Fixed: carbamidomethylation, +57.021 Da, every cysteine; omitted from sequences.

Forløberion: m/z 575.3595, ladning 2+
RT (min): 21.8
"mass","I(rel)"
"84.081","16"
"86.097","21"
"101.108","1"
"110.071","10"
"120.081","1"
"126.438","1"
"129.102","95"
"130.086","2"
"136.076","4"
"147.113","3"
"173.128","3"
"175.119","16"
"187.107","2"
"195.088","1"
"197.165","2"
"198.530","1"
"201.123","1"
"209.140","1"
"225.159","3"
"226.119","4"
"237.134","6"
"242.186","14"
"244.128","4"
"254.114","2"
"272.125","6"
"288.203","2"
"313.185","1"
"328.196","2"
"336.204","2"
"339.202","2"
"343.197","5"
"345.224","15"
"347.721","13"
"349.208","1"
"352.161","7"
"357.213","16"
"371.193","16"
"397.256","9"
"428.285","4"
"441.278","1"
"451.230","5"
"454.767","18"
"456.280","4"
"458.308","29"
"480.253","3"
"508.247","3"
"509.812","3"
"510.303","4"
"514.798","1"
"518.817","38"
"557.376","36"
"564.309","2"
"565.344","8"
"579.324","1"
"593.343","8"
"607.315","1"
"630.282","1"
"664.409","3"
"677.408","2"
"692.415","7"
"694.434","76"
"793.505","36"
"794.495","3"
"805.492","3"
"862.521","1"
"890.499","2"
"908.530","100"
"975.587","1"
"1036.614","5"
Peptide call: IKDVHVIGIR, probability 99%
Modified residues: none
Matched intensity: 77%
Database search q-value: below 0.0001
Taxon: Sordaria macrospora
Observed mass: 1148.704 Da
Stretches of unproven order: none
What each peak is:
84.081: immonium K-NH3
86.097: immonium L/I
101.108: immonium K
110.071: immonium H
175.119: y1
209.140: int. VH-CO
225.159: b2-NH3
237.134: int. VH
242.186: b2
244.128: int. KD
288.203: y2
328.196: y3-NH3
336.204: int. VHV
339.202: b3-H2O
343.197: int. KDV
345.224: y3
347.721: y6^2+
352.161: int. DVH
357.213: b3
397.256: y7^2+
428.285: a4
441.278: y4-NH3
451.230: int. DVHV
454.767: y8^2+
456.280: b4
458.308: y4
480.253: int. KDVH
509.812: y9-H2O^2+
510.303: y9-NH3^2+
518.817: y9^2+
557.376: y5
565.344: a5
593.343: b5
664.409: a6
677.408: y6-NH3
692.415: b6
694.434: y6
793.505: y7
805.492: b7
862.521: b8
908.530: y8

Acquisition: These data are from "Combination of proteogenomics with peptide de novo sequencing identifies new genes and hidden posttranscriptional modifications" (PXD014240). Derived from Sordaria macrospora. Sample conditions: strain: R19027 (wild type); genotype: wild type; genome: PRJNA391581; material: mycelium; time: 7 days; medium: BMM liquid medium; method: trypsin digestion, pH 8. Proteins were digested with trypsin.